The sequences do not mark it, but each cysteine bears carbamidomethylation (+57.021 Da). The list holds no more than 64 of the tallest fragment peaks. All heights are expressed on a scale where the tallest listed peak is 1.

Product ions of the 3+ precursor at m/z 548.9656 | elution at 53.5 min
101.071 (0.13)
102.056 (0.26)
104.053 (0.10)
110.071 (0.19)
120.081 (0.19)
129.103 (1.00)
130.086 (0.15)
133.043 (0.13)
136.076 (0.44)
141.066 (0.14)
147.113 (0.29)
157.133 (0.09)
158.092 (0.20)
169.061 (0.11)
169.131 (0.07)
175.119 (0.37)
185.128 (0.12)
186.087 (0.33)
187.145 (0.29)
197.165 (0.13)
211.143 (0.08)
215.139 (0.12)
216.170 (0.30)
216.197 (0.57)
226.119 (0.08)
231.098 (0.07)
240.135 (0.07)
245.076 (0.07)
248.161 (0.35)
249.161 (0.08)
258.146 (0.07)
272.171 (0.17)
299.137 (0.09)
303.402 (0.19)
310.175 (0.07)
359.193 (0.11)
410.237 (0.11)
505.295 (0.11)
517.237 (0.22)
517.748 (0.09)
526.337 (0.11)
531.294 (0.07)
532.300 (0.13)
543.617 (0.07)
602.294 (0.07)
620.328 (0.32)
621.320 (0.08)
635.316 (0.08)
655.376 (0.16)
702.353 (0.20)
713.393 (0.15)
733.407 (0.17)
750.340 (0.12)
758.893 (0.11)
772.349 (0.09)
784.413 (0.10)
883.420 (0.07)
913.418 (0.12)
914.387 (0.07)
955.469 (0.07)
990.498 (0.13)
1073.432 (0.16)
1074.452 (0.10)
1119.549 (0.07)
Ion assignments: 147.113 is y1 +K, 248.161 is y2 +T, 505.295 is y4 +KE, 620.328 is y5 +D, 733.407 is y6 +I, 990.498 is y8 +EQ, 1119.549 is y9 +E, 702.353 is y12++ +GQV, 758.893 is y13++ +I, 526.337 is b5, 655.376 is b6 +E, 784.413 is b7 +E, 129.103 is y1-H2O, 130.086 is y1-NH3, 359.193 is y3-H2O, 410.237 is b4-NH3, 101.071 is Imm-Q, 102.056 is Imm-E
Leading candidate: KIGQVEEQIDKETK, probability 99%
Molecular formula: C70H121N19O26
Monoisotopic mass: 1643.8730 Da
Cleavages seen: 10 of 13
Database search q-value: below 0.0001
Protein: Reticulon-3 (RTN3, O95197)
Residues: 172-185
Organism: Homo sapiens
Observed mass: 1643.875 Da
Order not shown by the fragments: G3-V5, K11-E12

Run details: Material from Homo sapiens was analysed. Sample conditions: material: brain tissue; clinical group: idiopathic Parkinson's disease. The sample was digested using trypsin. These are HCD spectra acquired on Q Exactive HF.